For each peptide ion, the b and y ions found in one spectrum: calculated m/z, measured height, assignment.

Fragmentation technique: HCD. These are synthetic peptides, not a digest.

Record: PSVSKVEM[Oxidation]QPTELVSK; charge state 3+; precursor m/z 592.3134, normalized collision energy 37
147.113 32 y1
185.092 44 b2
234.145 100 y2
284.160 12 b3
333.213 28 y3
371.193 4 b4
387.224 11 y7++
437.721 3 b8++
446.297 21 y4
499.287 10 b5
501.750 7 b9++
575.340 11 y5
598.356 12 b6
665.321 4 b12++
676.388 18 y6
702.874 3 y12++
727.398 4 b7
746.390 16 y13++
773.440 76 y7
839.440 12 y15++
874.434 4 b8
901.499 4 y8
1002.492 11 b9
1048.534 4 y9
1177.577 11 y10
1276.645 11 y11

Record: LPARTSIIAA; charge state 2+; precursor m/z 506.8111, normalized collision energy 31
161.092 34 y2
211.144 1 b2
274.176 2 y3
313.685 6 b6++
370.227 15 b7++
426.769 3 b8++
438.282 2 b4
626.362 24 b6
739.446 100 b7
802.478 3 y8
852.530 49 b8
899.531 9 y9
923.567 5 b9

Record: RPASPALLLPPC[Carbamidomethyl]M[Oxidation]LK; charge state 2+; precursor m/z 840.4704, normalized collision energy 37
147.113 12 y1
260.197 9 y2
347.206 3 b7++
403.748 7 b8++
407.232 4 y3
412.230 2 b4
460.290 3 b9++
580.320 5 b6
664.316 5 y5
693.404 16 b7
761.368 24 y6
806.488 34 b8
919.572 100 b9
1016.625 3 b10
1273.708 4 b12

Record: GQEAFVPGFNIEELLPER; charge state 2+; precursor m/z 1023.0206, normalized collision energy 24
175.119 1 y1
186.087 7 b2
304.162 1 y2
315.130 7 b3
386.167 9 b4
401.214 25 y3
514.298 5 y4
533.235 19 b5
627.382 2 y5
632.304 44 b6
707.372 12 y12++
729.357 1 b7
756.425 1 y6
756.906 6 y13++
786.378 1 b8
865.959 1 y15++
885.468 2 y7
930.481 1 y16++
933.446 2 b9
998.552 1 y8
1047.489 1 b10
1112.595 3 y9
1160.573 1 b11
1259.663 1 y10
1289.616 1 b12
1316.684 3 y11
1413.737 100 y12
1418.659 1 b13
1512.806 8 y13
1531.743 1 b14
1644.827 2 b15
1659.874 3 y14
1730.911 1 y15
1859.954 1 y16

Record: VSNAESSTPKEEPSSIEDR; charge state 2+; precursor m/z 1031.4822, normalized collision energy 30
175.119 33 y1
290.146 21 y2
301.151 4 b3
372.188 7 b4
419.188 14 y3
501.230 7 b5
619.305 5 y5
781.371 19 y14++
803.389 64 y7
845.892 12 y15++
881.411 8 y16++
932.432 26 y8
938.432 17 y17++
981.948 17 y18++
1061.475 19 y9
1130.532 6 b11
1259.575 26 b12
1286.622 100 y11
1387.670 16 y12
1474.702 15 y13
1561.734 15 y14
1887.845 5 b18

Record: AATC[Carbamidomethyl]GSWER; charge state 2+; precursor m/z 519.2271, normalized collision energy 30
143.081 27 b2
175.119 17 y1
244.129 12 b3
304.162 6 y2
397.666 25 y6++
448.190 28 y7++
483.709 2 y8++
490.241 10 y3
577.273 16 y4
634.294 100 y5
794.325 62 y6
895.373 53 y7
966.410 3 y8

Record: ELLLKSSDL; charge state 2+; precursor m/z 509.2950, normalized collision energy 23
132.102 30 y1
243.134 39 b2
247.129 18 y2
331.690 2 y6++
334.161 2 y3
356.218 12 b3
388.232 34 y7++
421.193 9 y4
443.748 2 b8++
444.774 2 y8++
469.302 3 b4
549.288 100 y5
662.372 92 y6
771.461 2 b7
775.456 80 y7
886.488 10 b8
888.540 2 y8

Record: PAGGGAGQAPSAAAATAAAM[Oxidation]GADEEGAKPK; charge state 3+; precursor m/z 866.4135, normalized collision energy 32
147.113 7 y1
169.097 21 b2
226.119 46 b3
244.166 73 y2
283.140 14 b4
340.162 15 b5
372.261 26 y3
411.199 33 b6
437.219 2 y8++
443.298 5 y4
468.220 9 b7
500.319 33 y5
501.249 6 y10++
574.766 19 y11++
596.279 49 b8
610.285 71 y12++
629.362 16 y6
645.803 77 y13++
667.316 100 b9
681.322 18 y14++
731.846 8 y15++
758.404 21 y7
764.369 4 b10
767.364 5 y16++
802.883 4 y17++
838.401 3 y18++
851.401 9 b11
873.431 22 y8
873.920 2 y19++
917.436 1 y20++
922.438 23 b12
944.468 13 y9
965.962 25 y21++
993.475 34 b13
1001.481 69 y22++
1001.490 69 y10
1064.512 18 b14
1065.510 11 y23++
1094.021 4 y24++
1129.540 2 y25++
1135.549 14 b15
1148.525 30 y11
1158.050 2 y26++
1186.561 2 y27++
1215.072 2 y28++
1219.562 36 y12
1236.597 4 b16
1290.599 31 y13
1307.634 4 b17
1361.637 18 y14
1378.671 4 b18
1449.708 3 b19
1462.684 13 y15
1533.721 7 y16
1604.758 3 y17
1675.796 2 y18